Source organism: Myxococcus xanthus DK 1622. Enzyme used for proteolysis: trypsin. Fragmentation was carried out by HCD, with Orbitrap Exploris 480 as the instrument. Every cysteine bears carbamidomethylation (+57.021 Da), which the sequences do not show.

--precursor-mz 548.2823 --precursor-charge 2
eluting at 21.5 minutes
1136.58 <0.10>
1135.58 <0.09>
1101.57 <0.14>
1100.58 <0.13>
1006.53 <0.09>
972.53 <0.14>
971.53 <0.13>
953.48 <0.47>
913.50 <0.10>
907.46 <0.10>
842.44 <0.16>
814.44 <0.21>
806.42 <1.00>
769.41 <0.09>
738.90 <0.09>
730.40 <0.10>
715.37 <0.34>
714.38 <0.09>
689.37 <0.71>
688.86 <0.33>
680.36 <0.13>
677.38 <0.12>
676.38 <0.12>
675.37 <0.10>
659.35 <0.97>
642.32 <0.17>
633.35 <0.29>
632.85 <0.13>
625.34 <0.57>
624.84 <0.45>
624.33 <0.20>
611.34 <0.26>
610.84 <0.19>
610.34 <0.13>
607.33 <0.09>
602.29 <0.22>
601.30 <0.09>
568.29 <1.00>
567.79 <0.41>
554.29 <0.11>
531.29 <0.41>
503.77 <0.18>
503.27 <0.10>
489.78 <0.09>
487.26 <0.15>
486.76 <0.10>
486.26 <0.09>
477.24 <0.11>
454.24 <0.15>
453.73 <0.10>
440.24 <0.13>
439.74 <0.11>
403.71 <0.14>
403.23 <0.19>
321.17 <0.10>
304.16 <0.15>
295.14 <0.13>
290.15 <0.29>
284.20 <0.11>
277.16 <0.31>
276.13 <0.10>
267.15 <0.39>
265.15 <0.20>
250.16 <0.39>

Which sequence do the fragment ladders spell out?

Neutral mass 1094.550 Da (precursor m/z 548.2823, 2+).

y series, reading in from the C-terminus, initial value water plus a proton (19.018):
y2 304.16: +285.14 = maybe E + R, or V + W; order not shown
y3 403.23: +99.07 = V
y4 531.29: +128.06 = Q
y5 659.35: +128.06 = Q
y6 806.42: +147.07 = F
y7 953.48: +147.06 = F
The whole peptide (MH+) lies 142.08 above the last y ion, matching a mass that would fit A + A

So far the sequence reads (142.08 Da)FFQQV(285.14 Da), with masses in place of the unread parts.

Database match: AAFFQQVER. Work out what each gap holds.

AA accounts for the 142.08 gap (calc. 142.074).
ER accounts for the 285.14 gap (calc. 285.144).
Whole peptide: calculated 1094.551 Da, measured 1094.550.

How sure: almost certain
Annotation: b3 290.15 | y2 304.16 | y5-H2O^2+ 321.17 | y3 403.23 | y6^2+ 403.71 | y7^2+ 477.24 | y4 531.29 | y5-NH3 642.32 | y5 659.35 | y6 806.42 | y7 953.48